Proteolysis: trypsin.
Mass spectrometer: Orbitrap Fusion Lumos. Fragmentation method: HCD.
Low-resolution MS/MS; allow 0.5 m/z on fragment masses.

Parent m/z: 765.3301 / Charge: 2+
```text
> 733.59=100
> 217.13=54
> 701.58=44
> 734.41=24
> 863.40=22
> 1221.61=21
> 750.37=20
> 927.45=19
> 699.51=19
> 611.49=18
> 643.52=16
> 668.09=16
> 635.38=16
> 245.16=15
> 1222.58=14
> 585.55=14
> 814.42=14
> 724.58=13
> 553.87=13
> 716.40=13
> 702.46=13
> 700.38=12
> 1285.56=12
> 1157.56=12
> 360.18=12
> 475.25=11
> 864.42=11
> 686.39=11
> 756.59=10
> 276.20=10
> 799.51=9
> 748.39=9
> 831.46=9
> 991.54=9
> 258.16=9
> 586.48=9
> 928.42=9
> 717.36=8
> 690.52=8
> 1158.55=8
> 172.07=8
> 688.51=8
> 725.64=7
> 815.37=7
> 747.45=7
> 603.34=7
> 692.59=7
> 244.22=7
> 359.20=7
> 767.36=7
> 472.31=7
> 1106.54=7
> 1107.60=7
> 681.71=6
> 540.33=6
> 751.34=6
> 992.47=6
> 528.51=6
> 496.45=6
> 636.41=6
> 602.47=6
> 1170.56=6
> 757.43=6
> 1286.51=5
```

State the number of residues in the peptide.
Peptide length = 12 residues.

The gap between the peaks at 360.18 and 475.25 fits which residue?
Difference 115.07, in line with aspartate (D) (residue mass 115.03).

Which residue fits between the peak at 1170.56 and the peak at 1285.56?
gap=115.00; residue=aspartate (D); residue mass=115.03

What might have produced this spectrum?
MLDDKLDM(ox)M(ox)EEK, confident, 99%

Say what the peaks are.
217.13	a2
245.16	b2
258.16	y2-H2O
276.20	y2
360.18	b3
475.25	b4
528.51	y8^2+
603.34	b5
643.52	y10^2+
716.40	b6
756.59	precursor-H2O^2+
814.42	y6 or b7-NH3
831.46	b7
927.45	y7
928.42	y7 isotope
1170.56	y9
1285.56	y10
1286.51	y10 isotope

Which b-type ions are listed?
b2, b3, b4, b5, b6 and b7.